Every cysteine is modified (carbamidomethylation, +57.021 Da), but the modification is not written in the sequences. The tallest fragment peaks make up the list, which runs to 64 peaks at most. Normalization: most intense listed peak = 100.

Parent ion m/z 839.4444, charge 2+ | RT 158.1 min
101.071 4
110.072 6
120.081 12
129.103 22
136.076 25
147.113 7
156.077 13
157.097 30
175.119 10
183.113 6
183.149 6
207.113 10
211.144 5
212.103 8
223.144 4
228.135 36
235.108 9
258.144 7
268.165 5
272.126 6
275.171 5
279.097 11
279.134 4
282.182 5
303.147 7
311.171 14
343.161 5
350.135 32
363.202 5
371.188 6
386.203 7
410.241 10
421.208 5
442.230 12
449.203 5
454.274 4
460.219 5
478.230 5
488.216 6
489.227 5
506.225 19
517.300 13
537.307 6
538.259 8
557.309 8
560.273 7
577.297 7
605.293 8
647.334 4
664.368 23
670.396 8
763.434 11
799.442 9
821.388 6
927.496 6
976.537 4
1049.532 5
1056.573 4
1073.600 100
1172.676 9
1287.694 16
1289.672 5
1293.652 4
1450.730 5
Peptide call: GVAYDVPNVVFLEQK
Confidence: very strong
Next best: none found
Mods: none
Formula: C78H120N18O23
Precursor mass error: -1.9 ppm
Intensity explained: 74%
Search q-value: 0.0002
Precursor neutral mass: 1676.874 Da
Peak identities: 101.071 = Q immonium; 120.081 = F immonium; 129.103 = a2; 136.076 = Y immonium; 147.113 = y1; 157.097 = b2; 207.113 = int AY-CO; 212.103 = int PN; 228.135 = b3; 235.108 = int AY; 258.144 = y2-NH3; 275.171 = y2; 279.097 = int YD; 311.171 = int VPN; 350.135 = int AYD; 386.203 = y3-H2O; 410.241 = int VPNV; 449.203 = int VAYD; 478.230 = a5; 488.216 = b5-H2O; 506.225 = b5; 517.300 = y4; 537.307 = y9^2; 557.309 = int PNVVF; 577.297 = a6; 605.293 = b6; 647.334 = y5-NH3; 664.368 = y5; 670.396 = int PNVVFL; 763.434 = y6; 976.537 = y8; 1056.573 = y9-NH3; 1073.600 = y9; 1172.676 = y10; 1287.694 = y11

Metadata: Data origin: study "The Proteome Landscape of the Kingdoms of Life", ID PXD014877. Sample details: organism: Gallus gallus; fraction: high-pH fraction 7. Digested with trypsin. Data were collected with HCD fragmentation on Q Exactive.